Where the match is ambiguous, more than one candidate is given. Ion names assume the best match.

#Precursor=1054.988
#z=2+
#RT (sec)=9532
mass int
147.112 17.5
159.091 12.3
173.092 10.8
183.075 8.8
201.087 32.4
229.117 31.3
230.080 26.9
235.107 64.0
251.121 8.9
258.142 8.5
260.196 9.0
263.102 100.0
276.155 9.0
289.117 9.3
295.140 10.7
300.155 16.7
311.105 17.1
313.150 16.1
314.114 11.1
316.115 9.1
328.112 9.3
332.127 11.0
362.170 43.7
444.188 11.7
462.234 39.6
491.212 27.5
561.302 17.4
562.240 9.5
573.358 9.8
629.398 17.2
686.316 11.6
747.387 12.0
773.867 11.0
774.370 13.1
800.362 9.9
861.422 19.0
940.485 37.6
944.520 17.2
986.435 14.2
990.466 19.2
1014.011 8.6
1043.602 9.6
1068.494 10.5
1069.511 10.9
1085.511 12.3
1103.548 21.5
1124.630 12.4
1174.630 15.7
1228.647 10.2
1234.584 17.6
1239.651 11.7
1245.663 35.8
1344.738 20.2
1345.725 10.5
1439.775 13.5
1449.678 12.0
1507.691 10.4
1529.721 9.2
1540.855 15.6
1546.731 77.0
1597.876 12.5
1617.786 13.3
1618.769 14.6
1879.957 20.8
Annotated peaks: {"b2": 263.102, "y12": 1546.731, "a2": 235.107, "b3": 362.170, "y3": 462.234, "internal-EA": 201.087, "internal-VE": 229.117, "b4": 491.212, "y8": 1103.548, "y7": 990.466, "y6": 861.422, "y9": 1234.584, "y1": 147.112, "y4": 561.302, "internal-VEA": 300.155, "internal-PSQ": 313.150, "y12++ 13C": 774.370, "immonium W": 159.091, "y11": 1449.678, "y5": 747.387, "internal-PSQM": 444.188, "internal-PSQMLE": 686.316, "y12++": 773.867, "internal-EA-CO": 173.092, "internal-PSQ-H2O": 295.140, "y2": 276.155, "internal-EA-H2O": 183.075, "y2-H2O": 258.142}
Proposed sequence: DFVEAPSQMLENWVWEK at M+1
Estimated confidence: 0.90
Competing matches: none
PTMs: none
Explained intensity: 58%
Backbone bonds with an ion: 14 of 16
Protein: Thimet oligopeptidase (Thop1, Q8C1A5)
Protein positions: 499-515
Organism: Mus musculus
Precursor neutral mass: 2107.961 Da (M+1 peak)
Order taken from the database: D1-F2, S7-Q8

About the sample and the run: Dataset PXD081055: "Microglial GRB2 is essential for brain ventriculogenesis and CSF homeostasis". Origin (species): Mus musculus. Conditions of this sample: material: whole brain; genotype: microglia-specific Grb2 knockout (Cx3cr1-Cre Grb2 fl/fl); health: hydrocephalus. Proteins were cut into peptides with trypsin. The instrument in this experiment was Q Exactive Plus; ions were fragmented by HCD.